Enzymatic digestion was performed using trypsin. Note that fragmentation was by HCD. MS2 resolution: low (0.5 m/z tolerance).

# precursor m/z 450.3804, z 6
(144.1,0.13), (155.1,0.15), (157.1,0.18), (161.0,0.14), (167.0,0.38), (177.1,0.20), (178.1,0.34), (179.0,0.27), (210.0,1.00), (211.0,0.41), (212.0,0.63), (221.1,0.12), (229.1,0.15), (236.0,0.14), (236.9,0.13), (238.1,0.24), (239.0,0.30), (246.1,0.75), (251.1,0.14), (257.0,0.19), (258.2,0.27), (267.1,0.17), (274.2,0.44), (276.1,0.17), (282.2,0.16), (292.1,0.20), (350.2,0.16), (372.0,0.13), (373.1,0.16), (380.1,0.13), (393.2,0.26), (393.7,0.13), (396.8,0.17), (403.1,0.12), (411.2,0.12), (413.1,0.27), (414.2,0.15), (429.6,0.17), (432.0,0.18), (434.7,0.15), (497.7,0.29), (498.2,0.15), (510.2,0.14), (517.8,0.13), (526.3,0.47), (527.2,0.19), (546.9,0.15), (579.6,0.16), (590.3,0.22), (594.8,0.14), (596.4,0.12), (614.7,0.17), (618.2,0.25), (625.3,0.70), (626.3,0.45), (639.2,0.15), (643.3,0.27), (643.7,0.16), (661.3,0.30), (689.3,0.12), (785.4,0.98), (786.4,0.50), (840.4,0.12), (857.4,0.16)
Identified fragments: 596.4 y5, 857.4 y7, 526.3 y8++, 274.2 b2, 590.3 b4, 157.1 y1-H2O, 411.2 y3-NH3, 246.1 a2
Suggested sequence: C(cam)IC(cam)RPGFAPSHEPHH(cam)C(cam)TPARPR
Confidence in the match: 0.35
Other possibilities: C(cam)IC(cam)RPGFAPSHEPH(cam)HC(cam)TPARPR (confidence 0.20); C(cam)IC(cam)RPGFAPSH(cam)EPHHC(cam)TPARPR (confidence 0.10)
The fragments leave the site open.